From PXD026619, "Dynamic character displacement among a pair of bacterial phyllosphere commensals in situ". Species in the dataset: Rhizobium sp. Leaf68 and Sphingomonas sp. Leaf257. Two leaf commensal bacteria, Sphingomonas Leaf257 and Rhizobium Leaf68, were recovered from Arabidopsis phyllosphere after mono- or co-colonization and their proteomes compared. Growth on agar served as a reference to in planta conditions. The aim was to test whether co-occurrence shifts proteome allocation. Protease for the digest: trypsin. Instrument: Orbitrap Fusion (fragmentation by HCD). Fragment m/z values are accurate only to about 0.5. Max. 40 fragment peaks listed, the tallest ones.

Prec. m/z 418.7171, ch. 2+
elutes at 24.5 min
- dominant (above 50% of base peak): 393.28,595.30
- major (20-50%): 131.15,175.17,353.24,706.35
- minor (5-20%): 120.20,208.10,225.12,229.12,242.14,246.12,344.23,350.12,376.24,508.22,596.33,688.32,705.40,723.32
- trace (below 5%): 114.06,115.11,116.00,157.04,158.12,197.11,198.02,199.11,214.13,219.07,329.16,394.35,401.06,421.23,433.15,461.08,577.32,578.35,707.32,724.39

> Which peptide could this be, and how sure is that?
LQSDFAR
Certainty: 99%

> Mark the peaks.
120.20 -> immonium F, 158.12 -> y1-NH3, 175.17 -> y1, 214.13 -> a2, 225.12 -> b2-NH3, 229.12 -> y2-NH3, 242.14 -> b2, 246.12 -> y2, 329.16 -> b3, 353.24 -> y6-H2O++, 376.24 -> y3-NH3, 393.28 -> y3, 394.35 -> y3 M+1, 508.22 -> y4, 577.32 -> y5-H2O, 595.30 -> y5, 596.33 -> y5 M+1, 705.40 -> y6-H2O, 706.35 -> y6-NH3, 707.32 -> y6-NH3 M+1, 723.32 -> y6, 724.39 -> y6 M+1

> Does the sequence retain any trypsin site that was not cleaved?
The peptide contains none.

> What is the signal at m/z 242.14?
m/z 242.14 represents b2, namely the first 2 residues (LQ), charge 1+.

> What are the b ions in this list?
b2 and b3.